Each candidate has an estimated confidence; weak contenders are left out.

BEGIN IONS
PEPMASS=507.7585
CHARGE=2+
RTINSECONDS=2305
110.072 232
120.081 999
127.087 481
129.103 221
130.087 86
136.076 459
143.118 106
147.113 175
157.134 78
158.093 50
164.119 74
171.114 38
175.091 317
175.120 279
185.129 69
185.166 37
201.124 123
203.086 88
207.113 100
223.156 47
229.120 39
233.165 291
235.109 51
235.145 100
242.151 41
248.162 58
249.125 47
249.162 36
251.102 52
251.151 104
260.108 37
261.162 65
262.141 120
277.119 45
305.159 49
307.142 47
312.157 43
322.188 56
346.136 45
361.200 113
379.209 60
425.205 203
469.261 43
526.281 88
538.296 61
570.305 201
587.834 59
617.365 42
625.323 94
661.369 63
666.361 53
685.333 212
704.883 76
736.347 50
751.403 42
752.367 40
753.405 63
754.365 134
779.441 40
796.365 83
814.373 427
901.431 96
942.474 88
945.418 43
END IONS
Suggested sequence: LFESIYDK - 0.99
Modified residues: none; Formula: C48H71N9O15; Precursor mass error: -4.4 ppm; Matched intensity: 39%; Bond coverage: 7 of 7; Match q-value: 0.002; Measured neutral mass: 1013.502 Da; Residues whose order the peaks leave open: none
Ion assignments: immonium F = 120.081, y1-18 = 129.103, y1-17 = 130.087, immonium Y = 136.076, y1 = 147.113, a2 = 233.165, b2 = 261.162, y2 = 262.141, y3 = 425.205, y4 = 538.296, y5 = 625.323, y6-18 = 736.347, y6 = 754.365, y7 = 901.431

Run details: For digestion, trypsin was used. Peptide fragmentation: HCD.